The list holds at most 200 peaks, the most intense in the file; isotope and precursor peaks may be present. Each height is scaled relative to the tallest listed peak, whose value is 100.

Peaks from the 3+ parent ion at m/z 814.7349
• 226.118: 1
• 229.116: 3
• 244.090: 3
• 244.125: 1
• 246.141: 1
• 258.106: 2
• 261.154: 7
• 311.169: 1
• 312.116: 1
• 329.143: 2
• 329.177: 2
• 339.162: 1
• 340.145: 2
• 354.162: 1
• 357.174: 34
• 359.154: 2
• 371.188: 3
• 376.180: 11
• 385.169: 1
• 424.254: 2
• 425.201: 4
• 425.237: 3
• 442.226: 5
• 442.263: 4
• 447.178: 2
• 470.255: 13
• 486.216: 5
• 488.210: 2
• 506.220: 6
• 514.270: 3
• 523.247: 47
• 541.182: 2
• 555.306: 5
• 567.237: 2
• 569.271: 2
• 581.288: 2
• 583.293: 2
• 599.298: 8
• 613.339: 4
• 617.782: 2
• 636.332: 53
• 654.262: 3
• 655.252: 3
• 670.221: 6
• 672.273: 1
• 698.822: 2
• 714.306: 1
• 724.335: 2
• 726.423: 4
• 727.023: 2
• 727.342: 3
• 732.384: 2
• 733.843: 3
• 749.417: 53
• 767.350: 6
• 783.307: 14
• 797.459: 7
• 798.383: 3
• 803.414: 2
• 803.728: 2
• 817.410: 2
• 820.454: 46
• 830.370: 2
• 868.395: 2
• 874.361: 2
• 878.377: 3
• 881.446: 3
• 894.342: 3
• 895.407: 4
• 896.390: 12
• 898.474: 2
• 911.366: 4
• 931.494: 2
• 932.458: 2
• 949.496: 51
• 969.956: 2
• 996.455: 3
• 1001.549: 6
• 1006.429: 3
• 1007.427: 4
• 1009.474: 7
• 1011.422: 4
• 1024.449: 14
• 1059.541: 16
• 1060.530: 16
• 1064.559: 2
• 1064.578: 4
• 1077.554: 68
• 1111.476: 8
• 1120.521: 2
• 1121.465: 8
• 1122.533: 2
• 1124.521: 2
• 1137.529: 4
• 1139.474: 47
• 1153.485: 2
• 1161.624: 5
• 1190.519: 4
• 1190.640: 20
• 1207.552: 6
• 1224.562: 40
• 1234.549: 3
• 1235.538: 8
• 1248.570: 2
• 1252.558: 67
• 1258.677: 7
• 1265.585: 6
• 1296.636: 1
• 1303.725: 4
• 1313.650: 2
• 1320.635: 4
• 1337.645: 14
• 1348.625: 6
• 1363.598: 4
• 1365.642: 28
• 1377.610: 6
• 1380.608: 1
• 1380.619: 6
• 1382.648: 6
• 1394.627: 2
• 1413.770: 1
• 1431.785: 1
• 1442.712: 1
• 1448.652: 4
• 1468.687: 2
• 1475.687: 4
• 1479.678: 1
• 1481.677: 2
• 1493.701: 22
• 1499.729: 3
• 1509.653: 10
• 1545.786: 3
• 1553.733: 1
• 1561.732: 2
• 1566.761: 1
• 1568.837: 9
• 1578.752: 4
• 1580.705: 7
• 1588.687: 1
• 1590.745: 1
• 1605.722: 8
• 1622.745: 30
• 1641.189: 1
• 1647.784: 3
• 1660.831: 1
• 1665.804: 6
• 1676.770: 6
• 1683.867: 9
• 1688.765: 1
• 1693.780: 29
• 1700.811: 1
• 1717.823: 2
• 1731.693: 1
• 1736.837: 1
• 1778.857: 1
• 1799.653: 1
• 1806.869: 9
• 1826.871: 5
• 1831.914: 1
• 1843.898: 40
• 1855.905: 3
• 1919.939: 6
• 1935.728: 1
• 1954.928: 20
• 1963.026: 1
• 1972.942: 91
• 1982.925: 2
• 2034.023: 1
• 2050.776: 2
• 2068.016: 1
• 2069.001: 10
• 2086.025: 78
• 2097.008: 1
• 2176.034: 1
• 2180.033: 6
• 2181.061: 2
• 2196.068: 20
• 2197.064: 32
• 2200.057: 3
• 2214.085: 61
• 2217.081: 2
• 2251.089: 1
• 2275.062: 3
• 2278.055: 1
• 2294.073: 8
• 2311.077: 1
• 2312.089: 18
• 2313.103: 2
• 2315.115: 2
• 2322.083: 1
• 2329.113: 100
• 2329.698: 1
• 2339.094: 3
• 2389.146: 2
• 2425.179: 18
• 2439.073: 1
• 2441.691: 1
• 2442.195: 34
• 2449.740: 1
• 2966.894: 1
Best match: IDQLEC[Carbamidomethyl]DHQLIQEALIFDNK 99%
Modified residues: carbamidomethylation on C6
Chemical formula: C106H168N28O36S
Explained intensity: 78%
Bond coverage: 18 of 19
Measured neutral mass: 2441.183 Da
Residues whose order the peaks leave open: N19-K20
Explained peaks: 229.12 b2+, 244.09 int. DQ, 244.13 y2-NH3+, 258.11 int. QE, 261.15 y2+, 329.14 int. QEA, 329.18 a3+, 339.16 b3-H2O+, 340.15 b3-NH3+, 357.17 b3+, 359.15 y3-NH3+, 376.18 y3+, 442.23 int. IQEA, 442.26 a4+, 470.26 b4+, 486.22 int. DQLE, 523.25 y4+, 541.18 int. C[Carbamidomethyl]DHQ, 581.29 b5-H2O+, 599.30 b5+, 617.78 b10-H2O++, 636.33 y5+, 732.38 y6-NH3+, 749.42 y6+, 820.45 y7+, 874.36 b7+, 931.49 y8-H2O+, 949.50 y8+, 1011.42 b8+, 1059.54 y9-H2O+, 1060.53 y9-NH3+, 1077.55 y9+, 1111.48 a9+, 1121.47 b9-H2O+, 1139.47 b9+, 1190.64 y10+, 1224.56 a10+, 1234.55 b10-H2O+, 1235.54 b10-NH3+, 1252.56 b10+, 1303.73 y11+, 1337.65 a11+, 1348.63 b11-NH3+, 1365.64 b11+, 1413.77 y12-H2O+, 1431.79 y12+, 1475.69 b12-H2O+, 1493.70 b12+, 1568.84 y13+, 1605.72 b13-NH3+, 1622.75 b13+, 1676.77 b14-NH3+, 1683.87 y14+, 1693.78 b14+, 1778.86 a15+, 1806.87 b15+, 1826.87 y15-NH3+, 1843.90 y15+, 1919.94 b16+, 1954.93 y16-H2O+, 1972.94 y16+, 2068.02 y17-H2O+, 2069.00 y17-NH3+, 2086.03 y17+, 2196.07 y18-H2O+, 2197.06 y18-NH3+, 2214.09 y18+, 2278.06 b19-H2O+, 2311.08 y19-H2O+, 2312.09 y19-NH3+, 2313.10 y19-NH3+ isotope, 2329.11 y19+, 2442.20 precursor+

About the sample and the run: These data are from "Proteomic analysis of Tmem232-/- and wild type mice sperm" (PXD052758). Organism of origin: Mus musculus. Sample details: material: sperm from caudal epididymis; time: 8 weeks old; multiplexed genotypes: Tmem232 knockout and wild type. The proteins had been digested by trypsin. The instrument used was timsTOF Pro. The software merged each recognised isotope cluster into one peak at charge 1.